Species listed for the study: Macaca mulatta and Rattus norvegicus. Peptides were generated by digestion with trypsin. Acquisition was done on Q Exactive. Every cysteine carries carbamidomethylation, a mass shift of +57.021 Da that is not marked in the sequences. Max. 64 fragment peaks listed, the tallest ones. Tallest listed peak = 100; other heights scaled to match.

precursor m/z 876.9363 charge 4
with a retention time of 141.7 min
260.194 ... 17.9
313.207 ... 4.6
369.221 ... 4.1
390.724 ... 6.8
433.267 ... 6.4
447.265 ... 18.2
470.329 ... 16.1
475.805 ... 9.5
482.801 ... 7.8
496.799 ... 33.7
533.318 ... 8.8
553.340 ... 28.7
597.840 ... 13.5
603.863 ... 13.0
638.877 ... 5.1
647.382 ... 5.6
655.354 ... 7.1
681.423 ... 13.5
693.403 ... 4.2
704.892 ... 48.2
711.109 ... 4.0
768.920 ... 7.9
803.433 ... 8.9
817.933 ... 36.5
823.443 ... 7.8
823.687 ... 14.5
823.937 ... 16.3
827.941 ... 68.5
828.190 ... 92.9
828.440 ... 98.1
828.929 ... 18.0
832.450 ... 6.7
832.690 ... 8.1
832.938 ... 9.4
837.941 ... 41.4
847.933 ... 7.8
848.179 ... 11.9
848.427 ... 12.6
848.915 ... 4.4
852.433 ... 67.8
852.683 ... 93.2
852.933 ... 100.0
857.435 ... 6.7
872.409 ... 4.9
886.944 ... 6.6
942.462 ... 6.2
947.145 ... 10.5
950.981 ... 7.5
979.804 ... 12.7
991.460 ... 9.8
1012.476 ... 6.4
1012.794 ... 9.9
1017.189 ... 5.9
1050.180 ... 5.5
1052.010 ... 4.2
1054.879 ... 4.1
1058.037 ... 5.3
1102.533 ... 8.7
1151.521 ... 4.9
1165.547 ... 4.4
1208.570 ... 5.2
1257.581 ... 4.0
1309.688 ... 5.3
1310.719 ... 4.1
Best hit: RRPTPATLVLTSDQS[+79.9663]S[+79.9663]PEVDEDRIPNPLLK 0.90; else RRPTPATLVLTS[+79.9663]DQSS[+79.9663]PEVDEDRIPNPLLK 0.05
Modifications: phosphorylation on S15 and phosphorylation on S16
Elemental formula: C144H244N42O55P2
Explained intensity: 27%
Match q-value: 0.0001
Protein match: Protein phosphatase 1 regulatory subunit 1A (Ppp1r1a, P19103)
Precursor neutral mass: 3503.716 Da
Residues the ladder does not order: P3-T7, P17-V19, R23-I24, P25-N26, P27-L28, L29-K30
Assigned peaks for the first candidate:
260.194: y2+
470.329: y4+
681.423: y6+
475.805: y8++
533.318: y9++
597.840: y10++
1309.688: y11+
655.354: y11++
817.933: y14++
313.207: b2+
390.724: b7++
447.265: b8++
496.799: b9++
553.340: b10++
603.863: b11++
647.382: b12++
704.892: b13++
768.920: b14++
1151.521: y20-H3PO4++
803.433: b15-H3PO4++